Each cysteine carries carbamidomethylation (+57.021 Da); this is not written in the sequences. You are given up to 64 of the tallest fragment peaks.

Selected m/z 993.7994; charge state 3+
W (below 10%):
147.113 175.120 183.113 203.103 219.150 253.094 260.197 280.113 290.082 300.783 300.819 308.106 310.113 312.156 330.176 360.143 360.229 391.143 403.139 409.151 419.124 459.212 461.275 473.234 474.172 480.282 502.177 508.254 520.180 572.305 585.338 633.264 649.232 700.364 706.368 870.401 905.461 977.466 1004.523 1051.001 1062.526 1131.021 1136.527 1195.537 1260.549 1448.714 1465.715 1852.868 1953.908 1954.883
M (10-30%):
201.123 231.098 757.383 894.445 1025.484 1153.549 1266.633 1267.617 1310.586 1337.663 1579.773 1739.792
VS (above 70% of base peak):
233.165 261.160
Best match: LFVTEECFTICNQALQMHGGYGYLK
Reliability: 0.99
Lower-ranked matches: none
Elemental formula: C133H199N33O39S3
Precursor error: -0.0 ppm
Share of listed intensity explained: 79%
Backbone bonds with an ion: 21 of 24
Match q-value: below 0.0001
Precursor neutral mass: 2978.376 Da
Stretches of unproven order: L1-F2, G20-Y21, G22-Y23
Fragment annotation:
m/z 147.113: y1+
m/z 183.113: internal-VT-H2O
m/z 201.123: internal-VT
m/z 203.103: internal-TE-CO
m/z 231.098: internal-TE
m/z 233.165: a2+
m/z 260.197: y2+
m/z 261.160: b2+
m/z 280.113: internal-CF-CO
m/z 290.082: internal-EC
m/z 308.106: internal-CF
m/z 360.229: b3+
m/z 391.143: internal-CFT-H2O
m/z 403.139: internal-CNQ
m/z 409.151: internal-CFT
m/z 419.124: internal-EEC
m/z 461.275: b4+
m/z 474.172: internal-CNQA
m/z 480.282: y4+
m/z 572.305: b5-H2O+
m/z 700.364: y6+
m/z 757.383: y7+
m/z 870.401: y15++
m/z 894.445: y8+
m/z 977.466: y17++
m/z 1025.484: y9+
m/z 1051.001: y18++
m/z 1131.021: y19++
m/z 1136.527: y10-NH3+
m/z 1153.549: y10+
m/z 1195.537: y20++
m/z 1266.633: y11+
m/z 1310.586: y22++
m/z 1337.663: y12+
m/z 1448.714: y13-NH3+
m/z 1465.715: y13+
m/z 1579.773: y14+
m/z 1739.792: y15+
m/z 1852.868: y16+
m/z 1953.908: y17+
m/z 1954.883: b16+

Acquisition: The sample was sourced from Rattus norvegicus. Cleavage enzyme: trypsin. Instrument used: Q Exactive. Fragmentation used: HCD.